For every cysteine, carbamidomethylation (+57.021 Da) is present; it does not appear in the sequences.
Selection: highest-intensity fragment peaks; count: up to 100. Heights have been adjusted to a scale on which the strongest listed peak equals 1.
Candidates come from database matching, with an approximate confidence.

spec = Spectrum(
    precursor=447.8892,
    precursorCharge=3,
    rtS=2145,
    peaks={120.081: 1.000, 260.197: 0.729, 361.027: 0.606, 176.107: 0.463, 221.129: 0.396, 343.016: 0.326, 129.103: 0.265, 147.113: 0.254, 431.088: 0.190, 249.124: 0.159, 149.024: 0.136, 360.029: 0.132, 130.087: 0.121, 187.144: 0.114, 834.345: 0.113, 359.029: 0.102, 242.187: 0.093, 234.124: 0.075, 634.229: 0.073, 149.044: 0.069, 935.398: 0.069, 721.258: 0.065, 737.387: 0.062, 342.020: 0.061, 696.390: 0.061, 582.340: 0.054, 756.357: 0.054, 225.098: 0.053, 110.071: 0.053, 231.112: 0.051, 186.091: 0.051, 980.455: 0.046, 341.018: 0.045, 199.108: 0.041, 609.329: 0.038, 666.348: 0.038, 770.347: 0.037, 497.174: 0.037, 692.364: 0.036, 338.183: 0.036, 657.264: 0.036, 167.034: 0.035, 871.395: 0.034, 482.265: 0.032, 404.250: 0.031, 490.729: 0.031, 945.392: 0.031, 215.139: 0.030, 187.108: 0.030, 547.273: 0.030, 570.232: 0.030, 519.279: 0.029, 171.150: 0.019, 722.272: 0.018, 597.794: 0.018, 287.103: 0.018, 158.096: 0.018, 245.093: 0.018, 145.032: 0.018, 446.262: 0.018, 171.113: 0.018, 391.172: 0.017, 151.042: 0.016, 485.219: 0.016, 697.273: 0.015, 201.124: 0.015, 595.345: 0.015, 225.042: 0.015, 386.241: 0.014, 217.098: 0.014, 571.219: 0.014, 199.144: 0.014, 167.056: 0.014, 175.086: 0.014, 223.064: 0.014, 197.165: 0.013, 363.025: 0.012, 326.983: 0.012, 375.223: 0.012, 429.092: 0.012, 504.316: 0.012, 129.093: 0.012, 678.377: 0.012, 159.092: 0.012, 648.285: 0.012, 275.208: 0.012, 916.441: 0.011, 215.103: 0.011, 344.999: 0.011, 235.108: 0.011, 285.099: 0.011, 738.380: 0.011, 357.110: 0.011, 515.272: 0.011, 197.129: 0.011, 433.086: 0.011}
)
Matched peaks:
- 110.071: imm(H)
- 120.081: imm(F)
- 129.103: y1-H2O+
- 130.087: y1-NH3+
- 147.113: y1+
- 187.144: internal TI-CO
- 197.129: internal TI-H2O
- 201.124: internal IS
- 215.139: internal TI
- 221.129: a2+
- 225.098: internal SH
- 231.112: b2-H2O+
- 235.108: internal YA
- 242.187: y2-H2O+
- 249.124: b2+
- 260.197: y2+
- 285.099: internal HM[+15.9949]
- 338.183: internal ISH
- 375.223: y3+
- 446.262: y4+
- 485.219: internal ISHM[+15.9949]
- 490.729: y8++
- 497.174: internal M[+15.9949]YAD
- 515.272: y9-CH4SO++
- 547.273: y9++
- 597.794: y10++
- 609.329: y5+
- 692.364: y6-CH4SO+
- 756.357: y6+
- 980.455: y8+
Assignment: FTISHM[+15.9949]YADIK
Certainty: confident, 99%
Precursor error: +1.7 ppm
Matched intensity: 51%
From protein: General transcription factor IIH subunit 1 (GTF2H1, P32780)
Position in protein: 41-51
Species: Homo sapiens
Precursor neutral mass: 1340.646 Da

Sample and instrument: The sample is from Homo sapiens. Proteins were proteolysed with trypsin. Fragmentation method: HCD.